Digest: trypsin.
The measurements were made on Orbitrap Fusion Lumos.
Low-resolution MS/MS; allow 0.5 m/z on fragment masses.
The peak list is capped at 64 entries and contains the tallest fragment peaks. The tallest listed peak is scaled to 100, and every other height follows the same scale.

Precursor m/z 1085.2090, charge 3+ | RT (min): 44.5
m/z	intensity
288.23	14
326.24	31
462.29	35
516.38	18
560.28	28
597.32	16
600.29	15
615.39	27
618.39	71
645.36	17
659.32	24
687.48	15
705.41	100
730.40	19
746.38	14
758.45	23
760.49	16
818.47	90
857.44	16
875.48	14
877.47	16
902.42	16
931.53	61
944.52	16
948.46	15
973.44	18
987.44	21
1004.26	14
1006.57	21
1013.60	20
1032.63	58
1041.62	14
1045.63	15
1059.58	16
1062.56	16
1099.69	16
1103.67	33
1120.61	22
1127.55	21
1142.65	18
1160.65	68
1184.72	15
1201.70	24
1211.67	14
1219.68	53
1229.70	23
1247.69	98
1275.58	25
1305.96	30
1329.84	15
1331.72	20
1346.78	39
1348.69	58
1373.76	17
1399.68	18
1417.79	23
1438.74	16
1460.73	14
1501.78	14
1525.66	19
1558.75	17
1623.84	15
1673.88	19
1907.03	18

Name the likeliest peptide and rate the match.
SSLLDVDFENVEPIDYAVSGATLLSGVNSGGK
Posterior probability: 0.99

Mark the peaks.
b3	288.23
y5	462.29
b5	516.38
b6-H2O	597.32
y7-H2O	600.29
b6	615.39
y7	618.39
y8-H2O	687.48
y8	705.41
b7	730.40
y9	818.47
b8	877.47
y10	931.53
y20-H2O 2+	944.52
b18 2+	1004.26
b9	1006.57
y11	1032.63
y12	1103.67
b10	1120.61
y13-H2O	1142.65
y13	1160.65
b11-H2O	1201.70
b11	1219.68
y14-H2O	1229.70
y14	1247.69
b24 2+	1275.58
y15-NH3	1329.84
b12-NH3	1331.72
y15	1346.78
b12	1348.69
y16	1417.79
b30 2+	1525.66
b14	1558.75
b15	1673.88

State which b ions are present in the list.
b3, b5, b6, b7, b8, b9, b10, b11, b12, b14, b15, b18, b24 and b30.